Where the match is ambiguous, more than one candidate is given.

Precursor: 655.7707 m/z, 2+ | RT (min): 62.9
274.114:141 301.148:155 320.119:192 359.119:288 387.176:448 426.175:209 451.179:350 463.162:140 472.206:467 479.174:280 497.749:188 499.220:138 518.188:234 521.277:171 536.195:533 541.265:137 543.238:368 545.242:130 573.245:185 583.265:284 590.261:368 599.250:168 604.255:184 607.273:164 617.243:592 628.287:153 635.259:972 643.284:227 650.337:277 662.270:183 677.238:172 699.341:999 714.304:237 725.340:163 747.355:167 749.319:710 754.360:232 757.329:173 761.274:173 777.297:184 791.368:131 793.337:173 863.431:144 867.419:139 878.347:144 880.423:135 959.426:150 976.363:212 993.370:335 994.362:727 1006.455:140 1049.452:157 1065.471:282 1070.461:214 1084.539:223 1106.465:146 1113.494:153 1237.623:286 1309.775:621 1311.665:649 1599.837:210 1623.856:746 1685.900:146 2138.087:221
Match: SEDFGVNEDLAD [very high, 99%]
Calculated mass: 1309.5310 Da
Intensity explained: 28%
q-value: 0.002
From protein: Annexin A1 (ANXA1, P04083)
Residues: 189-200
Cleavage: one end was not made by the enzyme
Order not fixed by the main ion series: S1-F4, A11-D12
Peak assignments:
479.17 b4
536.20 b5
635.26 b6
749.32 b7
878.35 b8
993.37 b9
1106.47 b10
757.33 y7-H2O
518.19 b5-H2O
617.24 b6-H2O
976.36 b9-NH3
451.18 a4
359.12 internal-NED

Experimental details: The origin of the sample is Homo sapiens. Conditions of this sample: material: esophageal biopsy. The digestion used trypsin. The instrument was timsTOF Pro 2.